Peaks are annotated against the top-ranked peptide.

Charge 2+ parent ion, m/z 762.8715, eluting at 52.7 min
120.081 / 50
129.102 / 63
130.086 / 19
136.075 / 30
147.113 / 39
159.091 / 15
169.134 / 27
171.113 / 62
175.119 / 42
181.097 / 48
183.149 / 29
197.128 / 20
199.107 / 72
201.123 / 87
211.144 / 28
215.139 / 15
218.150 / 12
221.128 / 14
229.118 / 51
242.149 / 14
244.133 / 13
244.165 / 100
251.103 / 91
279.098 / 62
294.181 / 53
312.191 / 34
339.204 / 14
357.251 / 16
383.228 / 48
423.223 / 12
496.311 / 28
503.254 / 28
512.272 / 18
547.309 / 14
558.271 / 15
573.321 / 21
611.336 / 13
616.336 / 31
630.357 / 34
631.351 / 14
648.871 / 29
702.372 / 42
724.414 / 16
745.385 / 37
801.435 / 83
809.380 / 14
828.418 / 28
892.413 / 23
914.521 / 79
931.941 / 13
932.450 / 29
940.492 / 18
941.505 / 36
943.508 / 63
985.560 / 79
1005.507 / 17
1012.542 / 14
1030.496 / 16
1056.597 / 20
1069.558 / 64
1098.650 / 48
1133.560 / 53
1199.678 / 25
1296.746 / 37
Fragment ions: y(1)+ +R 175.12; y(4)+ +AQE 503.25; y(5)+ +L 616.34; y(6)+ +E 745.39; y(7)+ +M[+15.9949] 892.41; y(8)+ +L 1005.51; y(10)+ +GA 1133.56; b(2)+ +DY 279.10; y(7)-CH4SO+ 828.42; y(8)-CH4SO+ 941.51; y(9)-CH4SO+ 1012.54; y(10)-CH4SO+ 1069.56; y(10)-H2O++ 558.27; a(2)+ 251.10; imm(Y) 136.08
Plausible peptides:
1) DYIGALM[+15.9949]ELAQER | 99%
Theoretical neutral mass: 1523.7290 Da | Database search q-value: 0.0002 | Source protein: Translation factor GUF1 homolog, chloroplastic (At5g08650, Q9FNM5) | Neutral mass: 1523.728 Da | Residues the ladder does not order: D1-Y2, G4-A5, A10-E12
Looks chimeric with: VEPTLALVESELPK, charge 2, m/z 762.93; its peaks: y(1)+ 147.11; b(2)+ 229.12; y(2)+ 244.17; y(3)+ 357.25; y(5)+ 573.32; b(6)+ 611.34; y(7)+ 801.44; y(8)+ 914.52; y(9)+ 985.56; y(11)+ 1199.68; y(12)+ 1296.75

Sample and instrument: Organism of origin: Arabidopsis thaliana. The study examines how Rubisco large subunit (RbcL) in Arabidopsis is processed at its N-terminus by chloroplast aminopeptidases (MetAP1C, AMPP2) and the acetyltransferase GNAT7. It asks how disrupting this pathway affects Rubisco assembly, stimulation and stability. This dataset is a quantitative proteome analysis related to AMPP2. Digestion: trypsin. The instrument in this experiment was Orbitrap Exploris 480; ions were fragmented by HCD.